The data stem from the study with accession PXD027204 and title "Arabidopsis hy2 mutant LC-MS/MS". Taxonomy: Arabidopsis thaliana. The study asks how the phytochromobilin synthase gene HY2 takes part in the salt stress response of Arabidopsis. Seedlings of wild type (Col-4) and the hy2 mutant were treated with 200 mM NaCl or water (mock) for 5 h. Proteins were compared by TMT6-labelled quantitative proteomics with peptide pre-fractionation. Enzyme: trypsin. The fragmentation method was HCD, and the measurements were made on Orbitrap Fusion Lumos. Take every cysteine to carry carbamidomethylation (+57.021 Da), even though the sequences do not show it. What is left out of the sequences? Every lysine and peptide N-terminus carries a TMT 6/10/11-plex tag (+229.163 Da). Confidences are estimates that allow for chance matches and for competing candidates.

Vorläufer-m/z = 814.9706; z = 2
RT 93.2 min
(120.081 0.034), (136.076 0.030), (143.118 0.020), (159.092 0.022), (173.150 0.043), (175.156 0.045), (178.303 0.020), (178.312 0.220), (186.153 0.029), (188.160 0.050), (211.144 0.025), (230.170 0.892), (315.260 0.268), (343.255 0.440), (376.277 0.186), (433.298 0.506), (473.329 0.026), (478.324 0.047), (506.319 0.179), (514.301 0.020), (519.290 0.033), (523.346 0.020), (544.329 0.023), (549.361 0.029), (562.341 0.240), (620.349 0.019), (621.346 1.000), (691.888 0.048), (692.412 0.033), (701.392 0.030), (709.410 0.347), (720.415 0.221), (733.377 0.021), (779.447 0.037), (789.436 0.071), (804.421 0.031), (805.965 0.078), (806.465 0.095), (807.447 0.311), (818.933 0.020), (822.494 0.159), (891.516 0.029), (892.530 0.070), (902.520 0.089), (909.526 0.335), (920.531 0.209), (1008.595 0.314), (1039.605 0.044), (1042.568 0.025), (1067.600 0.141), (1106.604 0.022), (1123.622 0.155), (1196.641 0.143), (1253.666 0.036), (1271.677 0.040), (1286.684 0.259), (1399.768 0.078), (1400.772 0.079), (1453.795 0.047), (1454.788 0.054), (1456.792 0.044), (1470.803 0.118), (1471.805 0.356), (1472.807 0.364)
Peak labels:
y1 376.277
y2 433.298
y3 562.341
y4 709.410
y5 822.494
y6 909.526
y7 1008.595
y8 1123.622
y9 1286.684
b1 343.255
b2 506.319
b3 621.346
b4 720.415
b5 807.447
b6 920.531
b7 1067.600
b8 1196.641
b9 1253.666
y3-H2O 544.329
y6-H2O 891.516
y8-NH3 1106.604
b5-H2O 789.436
b6-H2O 902.520
a1 315.260
a2 478.324
a5 779.447
a6 892.530
a7 1039.605
precursor-H2O++ 805.965
precursor-NH3++ 806.465
Imm-F 120.081
Imm-Y 136.076
whole tag 230.170
Top hit: LYDVSLFEGK
Match probability: 99%
Modified residues: only the fixed ones; Molecular formula: C71[13C]8H123N13[15N]2O21; Calculated monoisotopic mass: 1627.9227 Da; Backbone bonds with an ion: 9 of 9; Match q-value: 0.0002; Order not shown by the fragments: none